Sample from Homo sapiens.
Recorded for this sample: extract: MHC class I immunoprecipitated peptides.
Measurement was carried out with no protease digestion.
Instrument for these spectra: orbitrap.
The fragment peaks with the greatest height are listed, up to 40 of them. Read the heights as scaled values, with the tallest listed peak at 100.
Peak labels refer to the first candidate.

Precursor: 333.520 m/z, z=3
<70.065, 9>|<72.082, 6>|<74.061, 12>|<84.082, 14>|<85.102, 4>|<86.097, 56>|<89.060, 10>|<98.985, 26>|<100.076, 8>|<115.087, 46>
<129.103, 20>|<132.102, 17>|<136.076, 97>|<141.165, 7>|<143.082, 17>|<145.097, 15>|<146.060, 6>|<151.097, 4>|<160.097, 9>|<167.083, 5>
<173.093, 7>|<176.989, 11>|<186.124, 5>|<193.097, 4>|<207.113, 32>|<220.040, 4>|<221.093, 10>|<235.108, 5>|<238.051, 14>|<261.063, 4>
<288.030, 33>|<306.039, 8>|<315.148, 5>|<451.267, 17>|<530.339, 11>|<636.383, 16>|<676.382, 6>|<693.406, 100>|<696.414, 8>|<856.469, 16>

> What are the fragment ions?
451.267 -> y3; 636.383 -> y5; 693.406 -> y6; 856.469 -> y7; 143.082 -> b2; 676.382 -> y6-NH3; 115.087 -> a2; 186.124 -> internal GK; 193.097 -> internal YG-CO; 207.113 -> internal AY-CO; 221.093 -> internal YG; 235.108 -> internal AY; 84.082 -> immonium K-NH3; 86.097 -> immonium L/I; 136.076 -> immonium Y

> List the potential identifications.
AAYGGKLRY (confidence 99%)